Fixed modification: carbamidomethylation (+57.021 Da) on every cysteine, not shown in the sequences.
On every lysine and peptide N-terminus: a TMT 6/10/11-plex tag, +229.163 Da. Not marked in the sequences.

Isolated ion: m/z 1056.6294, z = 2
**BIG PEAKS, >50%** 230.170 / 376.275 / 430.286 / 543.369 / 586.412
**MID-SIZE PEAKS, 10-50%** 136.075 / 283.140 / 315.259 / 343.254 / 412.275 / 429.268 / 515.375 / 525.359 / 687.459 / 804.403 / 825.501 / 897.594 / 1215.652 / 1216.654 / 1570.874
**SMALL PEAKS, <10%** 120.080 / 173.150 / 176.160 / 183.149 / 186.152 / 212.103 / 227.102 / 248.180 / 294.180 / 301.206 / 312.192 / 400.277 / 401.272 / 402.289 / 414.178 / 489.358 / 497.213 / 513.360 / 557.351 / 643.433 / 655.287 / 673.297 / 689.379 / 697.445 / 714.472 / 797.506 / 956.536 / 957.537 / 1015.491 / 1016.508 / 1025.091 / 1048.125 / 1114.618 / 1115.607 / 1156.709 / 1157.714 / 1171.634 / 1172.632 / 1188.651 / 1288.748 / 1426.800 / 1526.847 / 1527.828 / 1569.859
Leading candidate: ISLPGQMTGTPITPLK
Est. probability: 0.99
PTMs: only the fixed ones
Elemental formula: C90[13C]8H168N20[15N]2O26S
Calculated monoisotopic mass: 2111.2430 Da
Mass error: +0.6 ppm
Matched intensity: 78%
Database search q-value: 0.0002
Protein: Golgi reassembly-stacking protein 2 (Gorasp2, Q99JX3)
Protein's organism: Mus musculus
Peak identities:
  230.17 cleaved tag
  283.14 internal-PGQ
  294.18 internal-TPI-H2O
  312.19 internal-TPI
  315.26 a1
  343.25 b1
  376.28 y1
  402.29 a2
  412.28 b2-H2O
  414.18 internal-PGQM
  430.29 b2
  489.36 y2
  515.38 a3
  525.36 b3-H2O
  543.37 b3
  586.41 y3
  687.46 y4
  697.45 b5
  797.51 a6
  825.50 b6
  897.59 y6
  956.54 b7
  957.54 b7 iso1
  1048.13 precursor-NH3 2+
  1114.62 b9
  1156.71 y9
  1157.71 y9 iso1
  1215.65 b10
  1216.65 b10 iso1
  1526.85 b13

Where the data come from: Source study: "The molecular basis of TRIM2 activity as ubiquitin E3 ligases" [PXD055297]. Species in the dataset: Homo sapiens and Mus musculus. Conditions of this sample: method: TMT isobaric labelling, high pH reversed-phase fractionation, nanoLC-MS/MS DDA; fraction: fraction 7. The enzyme used for digestion was trypsin. Spectra were acquired by HCD fragmentation.